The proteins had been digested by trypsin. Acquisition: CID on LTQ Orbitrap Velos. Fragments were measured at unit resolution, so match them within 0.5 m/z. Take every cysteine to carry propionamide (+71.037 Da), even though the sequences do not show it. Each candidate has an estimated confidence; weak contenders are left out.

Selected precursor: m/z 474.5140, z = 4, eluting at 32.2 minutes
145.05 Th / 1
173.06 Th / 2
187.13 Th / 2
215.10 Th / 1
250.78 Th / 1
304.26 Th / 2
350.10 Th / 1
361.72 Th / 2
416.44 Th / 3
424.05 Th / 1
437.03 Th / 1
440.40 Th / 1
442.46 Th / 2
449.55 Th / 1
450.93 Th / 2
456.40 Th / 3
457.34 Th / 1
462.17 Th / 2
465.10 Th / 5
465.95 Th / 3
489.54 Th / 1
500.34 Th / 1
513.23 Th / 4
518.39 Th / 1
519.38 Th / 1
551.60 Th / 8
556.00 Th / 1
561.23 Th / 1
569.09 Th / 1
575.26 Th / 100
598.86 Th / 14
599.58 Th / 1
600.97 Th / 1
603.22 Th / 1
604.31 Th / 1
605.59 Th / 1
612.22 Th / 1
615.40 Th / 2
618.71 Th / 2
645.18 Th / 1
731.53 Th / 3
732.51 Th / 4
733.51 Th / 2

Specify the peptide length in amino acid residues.
Number of residues: 18.

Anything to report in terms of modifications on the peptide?
No.

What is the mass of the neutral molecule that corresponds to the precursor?
In daltons, 1894.027, from (m/z − 1.00728) × 4.

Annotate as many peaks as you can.
b2 = 173.06; y14 3+ = 513.23; y15 3+ = 551.60; y16 3+ = 575.26; y17 3+ = 598.86

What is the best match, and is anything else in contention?
TAADASRPLLNVADPQKK
Confidence: 99%
Other candidates: n/a

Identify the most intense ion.
m/z: 575.26 | Ion: y16 3+ | Description: the last 16 residues (ADASRPLLNVADPQKK), charge 3+